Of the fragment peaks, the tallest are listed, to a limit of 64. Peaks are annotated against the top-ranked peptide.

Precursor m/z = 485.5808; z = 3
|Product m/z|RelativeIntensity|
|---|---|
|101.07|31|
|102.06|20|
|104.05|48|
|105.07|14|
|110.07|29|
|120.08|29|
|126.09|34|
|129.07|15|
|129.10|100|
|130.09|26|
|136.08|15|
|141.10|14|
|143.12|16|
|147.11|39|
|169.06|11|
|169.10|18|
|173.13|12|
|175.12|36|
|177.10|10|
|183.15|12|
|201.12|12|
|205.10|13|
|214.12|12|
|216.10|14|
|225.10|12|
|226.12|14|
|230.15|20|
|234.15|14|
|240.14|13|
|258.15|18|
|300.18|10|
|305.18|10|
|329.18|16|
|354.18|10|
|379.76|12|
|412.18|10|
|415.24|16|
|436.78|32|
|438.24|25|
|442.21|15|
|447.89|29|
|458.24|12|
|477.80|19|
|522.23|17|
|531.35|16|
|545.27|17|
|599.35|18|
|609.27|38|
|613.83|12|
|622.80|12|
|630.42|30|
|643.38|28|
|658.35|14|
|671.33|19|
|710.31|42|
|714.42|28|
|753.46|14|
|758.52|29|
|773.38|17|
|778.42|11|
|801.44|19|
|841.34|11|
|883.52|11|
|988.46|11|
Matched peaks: 147.11 y1+, 234.15 y2+, 458.24 y4+, 545.27 y5+, 658.35 y6+, 773.38 y7+, 622.80 y12++, 671.33 y13++, 447.89 y13+++, 129.10 y1-H2O+, 130.09 y1-NH3+, 183.15 a2+, 101.07 imm(Q), 110.07 imm(H)
Suggested sequence: IPAGQNTDLSHSSK
Match probability: 99%
Alternatives: nothing close
Modified residues: none; Formula: C60H99N19O23; Intensity explained: 29%; Organism: Mus musculus; Measured neutral mass: 1453.721 Da
Likely co-fragmented peptide: VNKVIIGTK/2 at m/z 486.32, with 214.12 b2+, 305.18 y3+, 531.35 y5+, 630.42 y6+, 758.52 y7+

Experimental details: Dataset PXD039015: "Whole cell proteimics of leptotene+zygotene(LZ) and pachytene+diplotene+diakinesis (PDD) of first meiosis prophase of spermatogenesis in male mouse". The sample material stems from Mus musculus. Proteolytic enzyme: trypsin. MS2 spectra: HCD, acquired on Q Exactive Plus.